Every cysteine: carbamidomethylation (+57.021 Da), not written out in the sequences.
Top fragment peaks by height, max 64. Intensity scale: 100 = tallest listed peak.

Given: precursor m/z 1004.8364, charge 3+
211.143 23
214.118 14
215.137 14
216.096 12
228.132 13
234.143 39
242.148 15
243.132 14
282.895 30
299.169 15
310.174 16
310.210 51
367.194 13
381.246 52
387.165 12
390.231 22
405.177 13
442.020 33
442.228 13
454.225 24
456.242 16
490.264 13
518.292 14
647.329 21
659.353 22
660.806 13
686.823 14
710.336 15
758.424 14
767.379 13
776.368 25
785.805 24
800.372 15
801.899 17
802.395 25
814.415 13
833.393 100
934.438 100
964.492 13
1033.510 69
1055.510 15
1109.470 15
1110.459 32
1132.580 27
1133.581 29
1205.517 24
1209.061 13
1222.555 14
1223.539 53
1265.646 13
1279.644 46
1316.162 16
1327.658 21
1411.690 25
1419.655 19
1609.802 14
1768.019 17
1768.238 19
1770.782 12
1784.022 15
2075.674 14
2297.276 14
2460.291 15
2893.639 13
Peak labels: 934.438 y9, 833.393 y8, 1033.510 y10, 381.246 internal AVIP, 310.210 internal VIP, 1279.644 y12, 234.143 y2, 1133.581 y11 isotope, 1132.580 y11, 776.368 y7, 1205.517 b12-NH3, 390.231 y4, 659.353 internal PVLAMF, 647.329 y6, 1109.470 b11, 518.292 y5, 1222.555 b12, 228.132 internal GAV, 405.177 b4, 387.165 b4-H2O
Peptide: MSVSMTMNGAVIPVLAMFVVTGEEQGVSK - 90%
PTMs: none; Chemical formula: C130H218N32O41S4; Precursor error: +1.1 ppm; Share of listed intensity explained: 48%; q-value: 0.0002; From protein: Methylmalonyl-CoA mutase, mitochondrial (MMUT, A0A671UGK9); Position in protein: 186-214; Species: Sparus aurata; Neutral mass: 3011.487 Da

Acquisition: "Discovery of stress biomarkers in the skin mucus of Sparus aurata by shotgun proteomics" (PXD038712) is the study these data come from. The analysed material came from Sparus aurata. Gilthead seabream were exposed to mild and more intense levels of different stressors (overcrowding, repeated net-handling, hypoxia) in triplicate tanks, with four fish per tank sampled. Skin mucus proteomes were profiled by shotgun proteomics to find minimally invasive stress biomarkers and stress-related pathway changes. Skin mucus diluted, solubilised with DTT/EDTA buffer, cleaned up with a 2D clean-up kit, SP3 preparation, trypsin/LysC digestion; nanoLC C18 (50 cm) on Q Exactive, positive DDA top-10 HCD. Digestion: trypsin. Mass spectrometer: Q Exactive.